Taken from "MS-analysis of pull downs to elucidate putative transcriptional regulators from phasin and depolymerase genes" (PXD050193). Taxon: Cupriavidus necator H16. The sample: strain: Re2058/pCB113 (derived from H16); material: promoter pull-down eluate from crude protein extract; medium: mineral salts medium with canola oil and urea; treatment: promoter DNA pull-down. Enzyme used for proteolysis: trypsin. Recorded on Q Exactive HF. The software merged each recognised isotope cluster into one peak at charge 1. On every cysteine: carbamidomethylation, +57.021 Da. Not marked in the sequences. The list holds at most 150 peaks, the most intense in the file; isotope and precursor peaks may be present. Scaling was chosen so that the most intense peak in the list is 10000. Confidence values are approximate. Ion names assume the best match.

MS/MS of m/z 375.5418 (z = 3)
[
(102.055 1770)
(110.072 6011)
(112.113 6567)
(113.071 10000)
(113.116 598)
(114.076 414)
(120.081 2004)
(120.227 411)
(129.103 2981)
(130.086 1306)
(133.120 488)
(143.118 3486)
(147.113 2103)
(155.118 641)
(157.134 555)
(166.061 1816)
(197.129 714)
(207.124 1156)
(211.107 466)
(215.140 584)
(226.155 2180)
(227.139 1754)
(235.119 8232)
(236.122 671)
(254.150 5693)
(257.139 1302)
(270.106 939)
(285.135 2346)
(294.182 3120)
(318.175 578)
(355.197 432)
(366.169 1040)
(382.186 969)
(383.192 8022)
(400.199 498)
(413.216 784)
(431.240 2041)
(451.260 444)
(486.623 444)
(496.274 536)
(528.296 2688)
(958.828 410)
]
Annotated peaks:
m/z 147.11: y1 +K
m/z 294.18: y2 +F
m/z 431.24: y3 +H
m/z 528.30: y4 +P
m/z 254.15: b2 +(+26)-IN
m/z 383.19: b3 +E
m/z 496.27: b4 +L
m/z 129.10: y1-H2O
m/z 130.09: y1-NH3
m/z 366.17: b3-NH3
m/z 112.11: a1
m/z 226.16: a2
m/z 355.20: a3
m/z 197.13: LT-H2O internal
m/z 207.12: PH-CO internal
m/z 215.14: LT internal
m/z 235.12: PH internal
m/z 257.14: HF-CO internal
m/z 285.14: HF internal
m/z 382.19: PHF internal
m/z 102.06: immonium E
m/z 110.07: immonium H
m/z 120.08: immonium F
m/z 113.12: a1 M+1
m/z 236.12: PH internal M+1
Sequence: (+26)-INELTPHFK (0.85)
Modifications: an acetaldehyde adduct on the N-terminus
Precursor error: +0.9 ppm
Explained intensity: 73%
Bond coverage: 7 of 8
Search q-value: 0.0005
Protein: Small ribosomal subunit protein uS15 (rpsO, Q0KCT5)
Position in protein: 36-44
Neutral mass: 1123.604 Da
Order not fixed by the main ion series: I1-N2